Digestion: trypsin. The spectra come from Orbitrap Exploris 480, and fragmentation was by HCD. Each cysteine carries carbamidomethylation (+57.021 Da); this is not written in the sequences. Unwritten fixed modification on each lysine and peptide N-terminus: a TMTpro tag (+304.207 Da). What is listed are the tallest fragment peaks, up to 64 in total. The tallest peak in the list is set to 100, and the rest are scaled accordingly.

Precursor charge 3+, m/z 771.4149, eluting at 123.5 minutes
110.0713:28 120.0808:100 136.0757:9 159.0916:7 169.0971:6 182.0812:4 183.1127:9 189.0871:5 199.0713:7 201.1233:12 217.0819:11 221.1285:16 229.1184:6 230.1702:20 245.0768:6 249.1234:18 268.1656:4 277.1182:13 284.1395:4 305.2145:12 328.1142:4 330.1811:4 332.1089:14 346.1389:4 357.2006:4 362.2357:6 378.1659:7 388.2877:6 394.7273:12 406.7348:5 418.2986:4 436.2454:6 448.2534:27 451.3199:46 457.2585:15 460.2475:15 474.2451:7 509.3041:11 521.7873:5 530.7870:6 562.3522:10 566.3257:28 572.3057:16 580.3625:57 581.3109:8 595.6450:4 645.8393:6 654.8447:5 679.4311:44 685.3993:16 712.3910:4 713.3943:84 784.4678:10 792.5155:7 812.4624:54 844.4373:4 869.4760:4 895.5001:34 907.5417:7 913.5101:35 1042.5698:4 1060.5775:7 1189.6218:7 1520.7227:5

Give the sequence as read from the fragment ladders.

The 3+ precursor ion, m/z 771.4149, has neutral mass 2311.223 Da.

y ladder (C-terminus first), start = water + proton (19.018):
y1 451.3199: +432.3021 = K(+304.21)
y2 580.3625: +129.0426 = E
y3 679.4311: +99.0686 = V
y4 792.5155: +113.0844 = L/I
y5 907.5417: +115.0262 = D
Between the last y ion and the whole peptide (MH+): 1404.69 = an unread stretch

From the N-terminus, the b series, with one proton (1.007) as its origin:
b1 362.2357: +361.2284 = G with the terminal +304.21
b2 509.3041: +147.0684 = F
b3 566.3257: +57.0216 = G
b4 713.3943: +147.0686 = F
b5 812.4624: +99.0681 = V
b6 913.5101: +101.0477 = T
b7 1060.5775: +147.0674 = F
b8 1189.6218: +129.0443 = E
b ion 1520.7227: +331.1009 = an unread stretch

Across the two ladders, b 1189.6218 to the complement of y 907.5417: 216.07 = tentatively D + T, or E + S, order unknown

From these steps alone: GFGFVTFE{216.07}DLVEK. I and L are not distinguished.

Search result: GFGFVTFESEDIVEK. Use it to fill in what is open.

The gap of 216.07 is SE, calculated 216.075.
Total: 2311.223 Da calculated, 2311.223 Da from the precursor.

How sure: 0.99
Fragment annotation:
y1: 451.3199
y2: 580.3625
y3: 679.4311
y4: 792.5155
y5: 907.5417
b1: 362.2357
b2: 509.3041
b3: 566.3257
b4: 713.3943
b5: 812.4624
b6: 913.5101
b7: 1060.5775
b8: 1189.6218
b11: 1520.7227
y2-H2O: 562.3522
b6-H2O: 895.5001
b7-H2O: 1042.5698
a4: 685.3993
a5: 784.4678
internal VT-H2O: 183.1127
internal ES-CO: 189.0871
internal ES-H2O: 199.0713
internal VT: 201.1233
internal ES: 217.0819
internal TF-CO: 221.1285
internal DI: 229.1184
internal ED: 245.0768
internal TF: 249.1234
internal FE: 277.1182
internal SED: 332.1089
internal TFE: 378.1659
imm(F): 120.0808
intact tag: 305.2145